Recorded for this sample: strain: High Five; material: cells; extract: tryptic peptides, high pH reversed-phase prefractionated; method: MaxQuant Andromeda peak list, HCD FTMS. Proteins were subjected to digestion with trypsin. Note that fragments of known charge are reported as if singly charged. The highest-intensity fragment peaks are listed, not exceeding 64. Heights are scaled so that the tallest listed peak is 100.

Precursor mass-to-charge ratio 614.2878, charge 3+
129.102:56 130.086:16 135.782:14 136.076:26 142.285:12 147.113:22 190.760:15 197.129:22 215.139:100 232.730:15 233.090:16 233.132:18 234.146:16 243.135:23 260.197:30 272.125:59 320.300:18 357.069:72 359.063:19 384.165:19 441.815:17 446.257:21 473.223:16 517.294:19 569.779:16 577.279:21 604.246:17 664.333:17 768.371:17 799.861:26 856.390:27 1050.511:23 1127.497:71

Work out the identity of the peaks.
y1 (147.113) | y2 (260.197) | y4 (446.257) | y5 (517.294) | y6 (664.333) | y10 (1050.511) | y14 2+ (799.861) | y15 2+ (856.390) | b2 (243.135) | y1-H2O (129.102) | y1-NH3 (130.086) | a2 (215.139) | immonium Y (136.076)

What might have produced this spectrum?
  ELTYM(+15.99)HSEGIM(+15.99)AGELK - almost certain, 99%

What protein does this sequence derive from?
glutamine--fructose-6-phosphate transaminase (isomerizing) (LOC118262315, A0A9R0CU65, Spodoptera frugiperda), residues 554 to 569; number of other genes with the same peptide: 2.